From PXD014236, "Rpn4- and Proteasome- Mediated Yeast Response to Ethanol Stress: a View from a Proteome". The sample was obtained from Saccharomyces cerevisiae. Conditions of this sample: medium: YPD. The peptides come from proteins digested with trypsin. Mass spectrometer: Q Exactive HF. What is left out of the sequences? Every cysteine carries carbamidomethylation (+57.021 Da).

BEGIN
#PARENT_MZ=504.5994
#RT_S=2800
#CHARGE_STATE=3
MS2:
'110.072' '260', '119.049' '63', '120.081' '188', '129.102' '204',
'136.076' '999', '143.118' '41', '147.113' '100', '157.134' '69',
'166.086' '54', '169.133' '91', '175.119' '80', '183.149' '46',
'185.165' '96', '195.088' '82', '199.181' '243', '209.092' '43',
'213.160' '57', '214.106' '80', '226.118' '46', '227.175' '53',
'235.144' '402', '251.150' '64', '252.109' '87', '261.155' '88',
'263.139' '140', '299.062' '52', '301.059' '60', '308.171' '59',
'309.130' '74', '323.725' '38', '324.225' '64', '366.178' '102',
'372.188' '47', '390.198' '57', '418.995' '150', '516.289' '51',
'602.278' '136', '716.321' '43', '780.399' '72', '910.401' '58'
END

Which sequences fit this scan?
YVIIIGHNPDENK (confidence 0.99)

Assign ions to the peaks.
110.07 = imm. H, 129.10 = y1-H2O, 136.08 = imm. Y, 147.11 = y1, 185.17 = int. VI-CO, 195.09 = int. GH, 199.18 = int. II-CO, 213.16 = int. VI, 227.18 = int. II, 235.14 = a2, 252.11 = int. HN, 261.16 = y2, 263.14 = b2, 308.17 = int. IGH, 309.13 = int. GHN, 372.19 = y3-H2O, 390.20 = y3, 602.28 = y5, 716.32 = y6, 910.40 = y8

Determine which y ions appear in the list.
y1, y2, y3, y5, y6 and y8.